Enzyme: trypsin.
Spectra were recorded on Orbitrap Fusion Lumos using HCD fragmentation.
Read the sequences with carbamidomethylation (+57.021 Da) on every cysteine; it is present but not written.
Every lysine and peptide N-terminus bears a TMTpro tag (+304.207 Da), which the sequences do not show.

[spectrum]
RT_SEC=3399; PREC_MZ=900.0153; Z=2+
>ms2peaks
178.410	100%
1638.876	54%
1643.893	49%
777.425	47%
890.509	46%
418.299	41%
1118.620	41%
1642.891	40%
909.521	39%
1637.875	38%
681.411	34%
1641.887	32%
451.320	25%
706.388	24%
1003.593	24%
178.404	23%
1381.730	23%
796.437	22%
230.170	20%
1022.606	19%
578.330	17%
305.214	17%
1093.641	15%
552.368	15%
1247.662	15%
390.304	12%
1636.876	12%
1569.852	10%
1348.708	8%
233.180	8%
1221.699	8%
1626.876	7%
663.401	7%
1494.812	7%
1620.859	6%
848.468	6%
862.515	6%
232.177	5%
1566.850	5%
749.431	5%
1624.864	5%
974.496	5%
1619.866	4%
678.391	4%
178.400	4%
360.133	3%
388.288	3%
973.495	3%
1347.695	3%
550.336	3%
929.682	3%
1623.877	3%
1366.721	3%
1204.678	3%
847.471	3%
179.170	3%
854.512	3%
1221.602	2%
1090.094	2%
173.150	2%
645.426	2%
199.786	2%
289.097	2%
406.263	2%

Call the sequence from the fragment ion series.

The precursor's neutral mass is 1798.016 Da, given m/z 900.0153 and charge 2+.

y series read C-terminus first; origin at water plus a proton (19.018):
y1 451.320: +432.302 = K(+304.21)
y2 552.368: +101.048 = T
y3 681.411: +129.043 = E
y4 796.437: +115.026 = D
y5 909.521: +113.084 = L/I
y6 1022.606: +113.085 = L/I
y7 1093.641: +71.035 = A
y8 1221.699: +128.058 = Q
y9 1381.730: +160.031 = C(+57.02)
The whole peptide (MH+) lies 417.29 above the last y ion, matching L/I with the terminal +304.21

b series, reading in from the N-terminus, initial value a proton (1.007):
b1 418.299: +417.292 = L/I with the terminal +304.21
b2 578.330: +160.031 = C(+57.02)
b3 706.388: +128.058 = Q
b4 777.425: +71.037 = A
b5 890.509: +113.084 = L/I
b6 1003.593: +113.084 = L/I
b7 1118.620: +115.027 = D
b8 1247.662: +129.042 = E
b9 1348.708: +101.046 = T
From the end of the b ladder to the whole peptide (MH+, less water): 432.30 = K(+304.21)

With a calculated mass of 1798.016 Da, LCQAILDETK is the matched peptide. Caveat: nothing in these steps tells L from I.

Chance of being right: 0.99
Annotation:
451.320,y_1
552.368,y_2
681.411,y_3
796.437,y_4
909.521,y_5
1022.606,y_6
1093.641,y_7
1221.699,y_8
1381.730,y_9
418.299,b_1
578.330,b_2
706.388,b_3
777.425,b_4
890.509,b_5
1003.593,b_6
1118.620,b_7
1247.662,b_8
1348.708,b_9
663.401,y_3-H2O
1204.678,y_8-NH3
390.304,a_1
550.336,a_2
678.391,a_3
749.431,a_4
862.515,a_5
289.097,int(CQ)
360.133,int(CQA)
305.214,whole tag